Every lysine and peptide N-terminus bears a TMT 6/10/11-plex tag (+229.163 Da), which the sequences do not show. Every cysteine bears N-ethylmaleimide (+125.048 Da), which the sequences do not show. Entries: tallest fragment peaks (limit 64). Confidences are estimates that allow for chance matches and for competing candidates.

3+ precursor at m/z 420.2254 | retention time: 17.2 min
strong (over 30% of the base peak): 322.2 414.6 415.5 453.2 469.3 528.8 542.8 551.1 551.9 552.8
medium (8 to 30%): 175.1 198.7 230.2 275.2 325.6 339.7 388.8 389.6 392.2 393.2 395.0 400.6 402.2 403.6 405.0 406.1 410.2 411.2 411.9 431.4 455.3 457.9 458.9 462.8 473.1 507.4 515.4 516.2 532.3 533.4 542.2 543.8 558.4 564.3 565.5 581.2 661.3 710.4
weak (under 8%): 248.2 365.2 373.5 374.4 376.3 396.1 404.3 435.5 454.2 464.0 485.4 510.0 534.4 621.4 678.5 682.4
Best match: YREQMFR
ID confidence: 0.99
PTMs: only the fixed ones
Error: +4.2 ppm
Intensity explained: 33%
From protein: FGFR1 oncogene partner 2 homolog (Fgfr1op2, Q9CRA9)
Protein's organism: Mus musculus
Stretches of unproven order: none
Annotated peaks: y1 (175.1); b2(2+) (275.2); y2 (322.2); b3(2+) (339.7); a1 (365.2); b1 (393.2); b4(2+) (403.6); precursor-H2O(3+) (414.6); y3 (453.2); y3 M+1 (454.2); b5(2+) (469.3); b2-NH3 (532.3); b2-NH3 M+1 (533.4); b6(2+) (542.8); y4 (581.2); b3 (678.5); y5 (710.4)

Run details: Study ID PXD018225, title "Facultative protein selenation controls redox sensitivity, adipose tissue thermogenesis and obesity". Species: Mus musculus. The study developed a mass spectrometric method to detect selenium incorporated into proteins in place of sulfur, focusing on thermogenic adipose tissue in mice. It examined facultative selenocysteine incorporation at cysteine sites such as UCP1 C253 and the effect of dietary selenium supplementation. The protease used was trypsin. Fragmentation was carried out by CID, with LTQ Orbitrap Velos as the instrument. Fragment tolerance: 0.5 m/z.